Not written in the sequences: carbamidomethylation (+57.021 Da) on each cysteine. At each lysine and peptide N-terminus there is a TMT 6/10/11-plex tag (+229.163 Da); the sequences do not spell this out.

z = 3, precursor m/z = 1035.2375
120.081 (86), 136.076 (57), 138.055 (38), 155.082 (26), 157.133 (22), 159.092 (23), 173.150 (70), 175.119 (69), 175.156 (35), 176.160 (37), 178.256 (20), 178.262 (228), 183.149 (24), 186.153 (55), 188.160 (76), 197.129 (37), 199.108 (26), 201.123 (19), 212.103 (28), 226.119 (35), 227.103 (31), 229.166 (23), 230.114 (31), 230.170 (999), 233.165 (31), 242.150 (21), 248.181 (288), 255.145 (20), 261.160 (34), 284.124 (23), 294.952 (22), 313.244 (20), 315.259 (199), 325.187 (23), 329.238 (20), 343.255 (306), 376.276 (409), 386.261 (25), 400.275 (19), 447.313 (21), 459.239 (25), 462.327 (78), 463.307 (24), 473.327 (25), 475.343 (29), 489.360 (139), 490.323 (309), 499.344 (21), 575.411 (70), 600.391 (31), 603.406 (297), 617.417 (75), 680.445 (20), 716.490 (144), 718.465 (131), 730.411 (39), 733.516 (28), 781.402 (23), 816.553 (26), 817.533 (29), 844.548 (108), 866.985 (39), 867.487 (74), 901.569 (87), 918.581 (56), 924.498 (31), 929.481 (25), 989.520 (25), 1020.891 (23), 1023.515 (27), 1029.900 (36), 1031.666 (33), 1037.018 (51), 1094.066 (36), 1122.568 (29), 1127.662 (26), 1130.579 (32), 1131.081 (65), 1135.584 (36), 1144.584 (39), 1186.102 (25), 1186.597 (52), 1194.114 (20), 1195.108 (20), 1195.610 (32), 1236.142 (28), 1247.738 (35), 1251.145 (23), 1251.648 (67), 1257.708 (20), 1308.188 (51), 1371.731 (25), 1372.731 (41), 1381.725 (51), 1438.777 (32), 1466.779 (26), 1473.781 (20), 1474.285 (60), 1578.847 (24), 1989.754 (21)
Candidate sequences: {"LFILQGPEEDREAESELTVTQLK": 0.99}
Monoisotopic mass: 3102.6854 Da | Matched intensity: 67% | Bond coverage: 17 of 22 | Observed mass: 3102.691 Da | Order taken from the database: P7-E8, R11-E14, S15-E16
Fragment assignments: 230.170 [whole tag], 376.276 [y1], 490.323 [b2], 343.255 [b1], 603.406 [b3], 315.259 [a1], 716.490 [b4], 489.360 [y2], 718.465 [y4], 844.548 [b5], 901.569 [b6], 120.081 [Imm-F], 462.327 [a2], 617.417 [y3], 867.487 [y13++ isotope], 575.411 [a3], 1251.648 [y20++ isotope], 1131.081 [y18++ isotope], 918.581 [y6], 1186.597 [y19-NH3++ isotope], 1037.018 [b16++], 1372.731 [b10 isotope], 866.985 [y13++], 1247.738 [y9], 261.160 [int FI], 1031.666 [y7], 1130.579 [y18++], 227.103 [int PE], 230.114 [int TQ], 924.498 [y14++], 600.391 [y3-NH3], 233.165 [int FI-CO], 817.533 [y5], 212.103 [int TQ-H2O], 816.553 [a5], 199.108 [int PE-CO], 155.082 [int GP], 1127.662 [b8], 1371.731 [b10], 1186.102 [y19-NH3++], 1251.145 [y20++], 284.124 [int GPE], 242.150 [int LQ], 201.123 [int TV]

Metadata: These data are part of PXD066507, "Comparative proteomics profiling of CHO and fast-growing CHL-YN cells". The sample material stems from Cricetulus griseus. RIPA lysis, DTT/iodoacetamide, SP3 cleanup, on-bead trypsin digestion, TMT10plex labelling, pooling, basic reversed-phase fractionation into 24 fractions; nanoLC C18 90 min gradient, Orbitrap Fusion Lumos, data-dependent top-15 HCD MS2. Experimental condition: tmt channels: CHO-K1-IgG cells, CHL-YN-IgG cells, lung tissue (triplicates); fraction: 12. Cleaved with trypsin. MS instrument: Orbitrap Fusion Lumos | fragmentation: HCD.